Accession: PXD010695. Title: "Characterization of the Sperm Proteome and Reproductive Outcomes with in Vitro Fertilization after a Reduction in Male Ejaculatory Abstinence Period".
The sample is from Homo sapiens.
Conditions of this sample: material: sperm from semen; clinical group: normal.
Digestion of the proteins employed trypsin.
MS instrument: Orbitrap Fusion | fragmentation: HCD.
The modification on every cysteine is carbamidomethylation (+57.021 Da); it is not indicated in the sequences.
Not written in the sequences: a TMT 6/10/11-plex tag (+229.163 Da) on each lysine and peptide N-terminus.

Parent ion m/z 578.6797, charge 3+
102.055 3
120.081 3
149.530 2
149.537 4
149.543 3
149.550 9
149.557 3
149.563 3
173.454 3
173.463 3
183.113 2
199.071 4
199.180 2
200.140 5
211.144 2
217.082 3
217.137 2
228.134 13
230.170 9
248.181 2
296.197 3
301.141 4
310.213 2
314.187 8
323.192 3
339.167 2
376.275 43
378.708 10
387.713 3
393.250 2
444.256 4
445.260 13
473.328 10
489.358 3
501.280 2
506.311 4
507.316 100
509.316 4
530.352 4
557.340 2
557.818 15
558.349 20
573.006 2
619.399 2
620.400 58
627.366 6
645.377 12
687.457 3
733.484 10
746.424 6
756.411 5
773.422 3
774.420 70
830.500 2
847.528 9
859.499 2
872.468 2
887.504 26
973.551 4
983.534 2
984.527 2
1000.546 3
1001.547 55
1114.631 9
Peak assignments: 376.275: y(1); 507.316: y(2); 620.400: y(3); 733.484: y(4); 847.528: y(5); 445.260: b(2); 558.349: b(3); 645.377: b(4); 774.420: b(5); 887.504: b(6); 1001.547: b(7); 1114.631: b(8); 830.500: y(5)-NH3; 627.366: b(4)-H2O; 756.411: b(5)-H2O; 983.534: b(7)-H2O; 984.527: b(7)-NH3; 530.352: a(3); 746.424: a(5); 973.551: a(7); 573.006: p-NH3+++; 199.071: int(SE-H2O); 200.140: int(LN-CO); 217.082: int(SE); 228.134: int(LN); 102.055: E immonium; 230.170: intact tag
Ranked matches:
- SQISELNLLMK [confident, 99%]
Modifications: only the fixed ones
Elemental formula: C71[13C]8H138N16[15N]2O22S
Calculated monoisotopic mass: 1733.0163 Da
Error: +0.6 ppm
Explained intensity: 78%
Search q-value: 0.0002
Order not shown by the fragments: S1-Q2